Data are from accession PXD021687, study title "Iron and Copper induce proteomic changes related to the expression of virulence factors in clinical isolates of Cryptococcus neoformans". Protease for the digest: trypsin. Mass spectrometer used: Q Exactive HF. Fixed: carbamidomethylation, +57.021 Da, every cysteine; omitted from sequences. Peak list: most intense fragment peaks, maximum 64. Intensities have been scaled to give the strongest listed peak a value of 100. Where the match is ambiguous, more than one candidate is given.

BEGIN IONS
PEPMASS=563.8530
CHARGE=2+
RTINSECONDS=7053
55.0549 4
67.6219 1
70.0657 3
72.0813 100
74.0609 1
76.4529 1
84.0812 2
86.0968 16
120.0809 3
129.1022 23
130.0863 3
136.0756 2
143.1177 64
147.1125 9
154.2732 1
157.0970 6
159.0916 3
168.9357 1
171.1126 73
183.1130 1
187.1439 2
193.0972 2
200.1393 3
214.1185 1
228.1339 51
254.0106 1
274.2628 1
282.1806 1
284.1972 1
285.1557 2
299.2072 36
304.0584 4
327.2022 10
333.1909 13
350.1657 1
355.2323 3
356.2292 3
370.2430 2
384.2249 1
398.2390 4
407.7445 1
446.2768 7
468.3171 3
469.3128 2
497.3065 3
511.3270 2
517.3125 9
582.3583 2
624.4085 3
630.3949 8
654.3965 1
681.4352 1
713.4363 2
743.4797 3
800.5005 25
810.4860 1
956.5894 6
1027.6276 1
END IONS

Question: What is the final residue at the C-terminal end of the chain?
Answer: K (lysine).

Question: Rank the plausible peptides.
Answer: VAGVGLLALWK
Certainty: confident, 99%

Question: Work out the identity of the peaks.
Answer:
mz,ion
72.0813,immonium V
171.1126,b2
143.1177,a2
228.1339,b3
299.2072,a4
800.5005,y7
129.1022,y1-18
86.0968,immonium L/I
333.1909,y2
327.2022,b4
147.1125,y1
517.3125,y4
630.3949,y5
446.2768,y3
157.0970,int GV
956.5894,y9
355.2323,int GLLA
356.2292,a5
743.4797,y6
130.0863,y1-17
200.1393,a3
497.3065,b6
159.0916,immonium W
285.1557,int AGVG
84.0812,immonium K-17
469.3128,a6
284.1972,int GLL
384.2249,b5
214.1185,int GVG
1027.6276,y10

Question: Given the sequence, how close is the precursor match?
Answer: Theoretical m/z = 563.8528, thus error = +0.4 ppm.

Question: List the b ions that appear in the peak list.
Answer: b2, b3, b4, b5 and b6.